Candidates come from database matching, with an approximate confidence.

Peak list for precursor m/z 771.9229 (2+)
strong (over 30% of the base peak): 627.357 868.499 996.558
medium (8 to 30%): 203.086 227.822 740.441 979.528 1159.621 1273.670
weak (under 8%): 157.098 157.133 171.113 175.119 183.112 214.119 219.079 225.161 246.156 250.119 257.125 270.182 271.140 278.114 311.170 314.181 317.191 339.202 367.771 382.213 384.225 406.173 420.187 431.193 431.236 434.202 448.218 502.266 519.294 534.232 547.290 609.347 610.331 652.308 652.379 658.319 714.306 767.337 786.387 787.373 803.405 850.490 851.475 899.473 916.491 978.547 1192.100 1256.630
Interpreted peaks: 157.098 (internal-GV), 171.113 (b2), 175.119 (y1), 214.119 (internal-VN), 246.156 (y2), 250.119 (internal-NY-CO), 257.125 (internal-QQ), 270.182 (b3), 271.140 (internal-GVN), 278.114 (internal-NY), 311.170 (internal-PVN), 317.191 (y3), 339.202 (internal-QIP), 384.225 (b4), 406.173 (internal-NYQ), 420.187 (internal-YQQ), 431.236 (y4), 434.202 (internal-GVNY), 519.294 (a5), 534.232 (internal-NYQQ), 547.290 (b5), 610.331 (y6-NH3), 627.357 (y6), 658.319 (b6-NH3), 740.441 (y7), 803.405 (b7), 851.475 (y8-NH3), 868.499 (y8), 916.491 (b8), 979.528 (y9-NH3), 996.558 (y9), 1159.621 (y10), 1256.630 (y11-NH3), 1273.670 (y11)
Proposed sequence: LGVNYQQIPVNAAR
Confidence: 0.99
Monoisotopic mass: 1541.8314 Da
Explained intensity: 81%
Cleavages seen: 11 of 13
Precursor neutral mass: 1541.831 Da
Order not shown by the fragments: L1-G2, P9-V10

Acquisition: Proteolysis was carried out with trypsin. The peptides were measured on Orbitrap Exploris 240.